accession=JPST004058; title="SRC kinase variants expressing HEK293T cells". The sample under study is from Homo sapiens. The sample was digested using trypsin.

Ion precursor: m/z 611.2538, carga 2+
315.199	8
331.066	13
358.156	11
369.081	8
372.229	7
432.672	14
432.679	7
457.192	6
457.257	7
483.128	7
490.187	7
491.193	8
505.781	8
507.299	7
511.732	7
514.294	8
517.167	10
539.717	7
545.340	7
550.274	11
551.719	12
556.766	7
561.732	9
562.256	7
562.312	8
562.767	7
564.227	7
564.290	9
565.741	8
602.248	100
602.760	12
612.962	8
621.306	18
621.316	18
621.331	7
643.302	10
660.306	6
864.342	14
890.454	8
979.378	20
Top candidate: EIDY(ph)ASC(cam)KR - near certain
PTMs: phosphorylation on Y4 and carbamidomethylation on C7
Neutral mass: 1220.493 Da
Interpreted peaks:
b3	358.156
y6(2+)	432.672
y7(2+)	490.187
y4	550.274
parent-H3PO4(2+)	562.256
parent-H2O(2+)	602.248
y5	621.316
y6	864.342
y7	979.378